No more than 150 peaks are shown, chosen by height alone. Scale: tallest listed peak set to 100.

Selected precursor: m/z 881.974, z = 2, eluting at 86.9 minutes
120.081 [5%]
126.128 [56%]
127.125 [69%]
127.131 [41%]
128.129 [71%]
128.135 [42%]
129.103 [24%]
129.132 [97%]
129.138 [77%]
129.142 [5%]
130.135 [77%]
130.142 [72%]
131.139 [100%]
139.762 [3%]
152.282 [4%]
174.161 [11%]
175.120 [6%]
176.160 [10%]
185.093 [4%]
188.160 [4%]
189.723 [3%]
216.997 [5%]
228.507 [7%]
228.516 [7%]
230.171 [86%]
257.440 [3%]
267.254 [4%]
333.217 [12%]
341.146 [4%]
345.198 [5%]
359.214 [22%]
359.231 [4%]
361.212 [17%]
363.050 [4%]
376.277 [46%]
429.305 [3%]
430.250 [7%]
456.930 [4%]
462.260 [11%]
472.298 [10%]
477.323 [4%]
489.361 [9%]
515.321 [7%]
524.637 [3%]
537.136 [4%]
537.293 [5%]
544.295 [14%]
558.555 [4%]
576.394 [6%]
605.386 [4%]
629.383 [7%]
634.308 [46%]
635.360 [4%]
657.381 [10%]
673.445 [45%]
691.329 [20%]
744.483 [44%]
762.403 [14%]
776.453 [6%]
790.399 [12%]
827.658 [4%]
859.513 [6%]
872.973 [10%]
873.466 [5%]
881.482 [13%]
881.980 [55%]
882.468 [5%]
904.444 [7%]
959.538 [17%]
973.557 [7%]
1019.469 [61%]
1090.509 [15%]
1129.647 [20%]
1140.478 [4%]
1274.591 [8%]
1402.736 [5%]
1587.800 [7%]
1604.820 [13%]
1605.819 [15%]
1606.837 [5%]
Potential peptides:
* (tmt)-MTGDGVNDAPSLK(tmt), 0.99
Modified residues: a TMT 6/10/11-plex tag on the N-terminus and a TMT 6/10/11-plex tag on K13
Calculated monoisotopic mass: 1761.9337 Da
Explained intensity: 80%
Peptide ends: one end was not made by the enzyme
What each peak is: 126.128 = tag reporter; 127.125 = tag reporter; 127.131 = tag reporter; 128.129 = tag reporter; 128.135 = tag reporter; 129.132 = tag reporter; 129.138 = tag reporter; 129.142 = tag reporter; 130.135 = tag reporter; 130.142 = tag reporter; 131.139 = tag reporter; 185.093 = internal PS; 230.171 = intact tag; 333.217 = a1; 361.212 = b1; 376.277 = y1; 462.260 = b2; 489.361 = y2; 576.394 = y3; 634.308 = b4; 673.445 = y4; 691.329 = b5; 744.483 = y5; 762.403 = a6; 790.399 = b6; 859.513 = y6; 872.973 = prec-H2O++; 881.980 = prec++; 904.444 = b7; 973.557 = y7; 1019.469 = b8; 1090.509 = b9; 1129.647 = y9; 1274.591 = b11; 1402.736 = y12

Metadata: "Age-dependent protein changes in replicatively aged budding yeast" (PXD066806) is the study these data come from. The biological material was derived from Saccharomyces cerevisiae. Nuclei isolated with a kit, bead-beaten in urea buffer, reduced, alkylated, methanol/chloroform precipitated, trypsin digested, C18 desalted, TMT labelled and pooled; nano C18 LC, 2 h gradient, Q Exactive HF-X, HCD MS2. The sample: strain: BY4743 (diploid); material: isolated nuclei. Enzyme used for proteolysis: trypsin.